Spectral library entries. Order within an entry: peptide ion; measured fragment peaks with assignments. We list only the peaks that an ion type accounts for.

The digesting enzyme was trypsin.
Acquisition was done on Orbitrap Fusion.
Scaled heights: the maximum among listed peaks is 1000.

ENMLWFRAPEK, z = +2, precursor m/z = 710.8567
(129.102, 727) = y(1)-H2O
(130.085, 209) = y(1)-NH3
(147.112, 329) = y(1)
(159.091, 119) = imm W
(216.096, 113) = a(2)
(226.081, 191) = b(2)-H2O
(244.092, 489) = b(2)
(357.124, 198) = b(3)-H2O
(373.207, 226) = y(3)
(375.133, 374) = b(3)
(444.246, 137) = y(4)
(589.308, 157) = y(9)^2+
(600.344, 142) = y(5)
(646.328, 130) = y(10)^2+
(701.851, 511) = precursor-H2O^2+
(747.410, 560) = y(6)
(933.491, 1000) = y(7)
(977.455, 214) = b(7)
(1046.571, 396) = y(8)
(1274.598, 187) = b(10)
ID confidence: 0.99

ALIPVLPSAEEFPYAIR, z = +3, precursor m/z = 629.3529
(157.134, 248) = a(2)
(169.133, 180) = int(PV-CO)
(175.119, 83) = y(1)
(183.149, 63) = int(IP-CO)
(185.128, 313) = b(2)
(197.128, 372) = int(PV)
(211.144, 39) = int(IP)
(256.129, 28) = int(PSA)
(288.203, 36) = y(2)
(298.213, 67) = b(3)
(310.181, 321) = y(5)^2+
(310.214, 182) = int(IPV)
(332.162, 34) = int(PYA)
(359.241, 83) = y(3)
(383.716, 70) = y(6)^2+
(385.172, 82) = int(PSAE)
(494.333, 92) = b(5)
(514.215, 97) = int(PSAEE)
(522.305, 167) = y(4)
(565.336, 47) = int(PVLPSA)
(602.332, 25) = y(5)-NH3
(607.418, 75) = b(6)
(619.357, 1000) = y(5)
(640.321, 179) = y(11)^2+
(661.283, 67) = int(PSAEEF)
(687.853, 34) = y(12)-H2O^2+
(696.861, 116) = y(12)^2+
(766.425, 315) = y(6)
(785.914, 44) = y(14)-H2O^2+
(794.922, 71) = y(14)^2+
(851.474, 29) = y(15)^2+
(895.469, 193) = y(7)
(1024.508, 107) = y(8)
(1095.543, 74) = y(9)
(1120.615, 32) = b(11)
(1182.581, 93) = y(10)
(1261.624, 40) = y(11)-H2O
(1279.629, 613) = y(11)
(1392.704, 61) = y(12)
ID confidence: 0.99